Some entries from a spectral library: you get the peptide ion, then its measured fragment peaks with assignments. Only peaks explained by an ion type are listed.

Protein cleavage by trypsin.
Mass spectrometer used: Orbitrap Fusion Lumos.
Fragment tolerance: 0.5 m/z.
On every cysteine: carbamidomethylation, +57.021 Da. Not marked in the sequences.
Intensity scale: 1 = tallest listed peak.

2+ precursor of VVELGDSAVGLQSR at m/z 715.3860
171.2 [0.152] (a2)
199.1 [0.188] (b2)
262.2 [0.023] (y2)
328.2 [0.219] (b3)
390.3 [0.055] (y3)
413.3 [0.022] (a4)
441.3 [0.022] (b4)
503.4 [0.063] (y4)
560.3 [0.343] (y5)
659.4 [0.203] (y6)
700.4 [0.015] (b7)
706.6 [0.020] (parent-H2O 2+)
730.5 [0.170] (y7)
753.5 [0.017] (b8-H2O)
771.6 [0.021] (b8)
817.5 [0.328] (y8)
932.6 [0.249] (y9)
971.6 [0.041] (y10-H2O)
989.5 [1.000] (y10)
1084.7 [0.028] (y11-H2O)
1102.7 [0.558] (y11)
1213.7 [0.089] (y12-H2O)
1231.7 [0.543] (y12)
1330.9 [0.031] (y13)
Match probability: 0.99

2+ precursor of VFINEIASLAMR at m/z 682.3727
219.3 [0.399] (a2)
247.2 [0.316] (b2)
472.3 [0.186] (y4-H2O)
559.4 [0.194] (y10 2+ or y5-H2O)
648.4 [0.569] (y6)
673.6 [0.238] (parent-H2O 2+)
699.5 [0.364] (b6-NH3)
700.5 [0.215] (b6-NH3 M+1)
761.5 [0.536] (y7)
874.5 [0.187] (b8)
890.5 [0.408] (y8)
1004.6 [1.000] (y9)
1117.7 [0.592] (y10)
Match probability: 0.99